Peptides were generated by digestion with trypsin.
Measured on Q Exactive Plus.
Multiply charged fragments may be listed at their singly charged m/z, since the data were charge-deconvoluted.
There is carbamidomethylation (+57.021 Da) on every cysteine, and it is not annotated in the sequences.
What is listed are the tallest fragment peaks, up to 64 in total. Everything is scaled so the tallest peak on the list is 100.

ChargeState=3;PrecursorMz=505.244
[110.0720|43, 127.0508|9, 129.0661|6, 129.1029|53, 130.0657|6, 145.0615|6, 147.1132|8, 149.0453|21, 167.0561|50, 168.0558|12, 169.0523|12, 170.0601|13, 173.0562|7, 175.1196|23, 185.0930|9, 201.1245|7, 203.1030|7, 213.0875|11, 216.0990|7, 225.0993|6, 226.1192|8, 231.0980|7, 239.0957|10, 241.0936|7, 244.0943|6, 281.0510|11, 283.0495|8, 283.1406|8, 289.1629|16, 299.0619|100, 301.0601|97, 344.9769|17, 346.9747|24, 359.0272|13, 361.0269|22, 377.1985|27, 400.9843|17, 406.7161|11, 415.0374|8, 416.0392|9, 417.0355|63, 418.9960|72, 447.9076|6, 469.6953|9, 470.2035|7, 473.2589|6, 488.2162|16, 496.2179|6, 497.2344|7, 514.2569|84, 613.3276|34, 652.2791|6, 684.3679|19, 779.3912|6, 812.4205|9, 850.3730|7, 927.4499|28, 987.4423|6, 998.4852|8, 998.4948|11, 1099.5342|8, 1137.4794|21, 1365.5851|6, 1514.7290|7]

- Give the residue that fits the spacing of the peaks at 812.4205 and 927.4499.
  A difference of 115.0294 is observed; it matches aspartate (D), residue mass 115.0269.

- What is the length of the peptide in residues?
  Residues: 15.

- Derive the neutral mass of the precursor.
  Mass (neutral) 1512.710 Da, computed as (m/z − 1.00728) × 3.

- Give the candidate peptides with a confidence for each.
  {"GDKNTADGAAVHAMR": "firm"}

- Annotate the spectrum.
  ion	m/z
immonium H	110.07
a2	145.06
b2	173.06
y1	175.12
internal ADG	244.09
b3-H2O	283.14
y3	377.20
y8^2	406.72
y4-NH3	497.23
y4	514.26
y5	613.33
y6	684.37
y8	812.42
y9	927.45
y10	998.49
y11	1099.53

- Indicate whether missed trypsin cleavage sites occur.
  missed=1; after K3.

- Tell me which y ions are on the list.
  y1, y3, y4, y5, y6, y8, y9, y10 and y11.

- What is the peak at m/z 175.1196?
  m/z: 175.1196 | Ion: y1 | Description: the last residue (R), charge 1+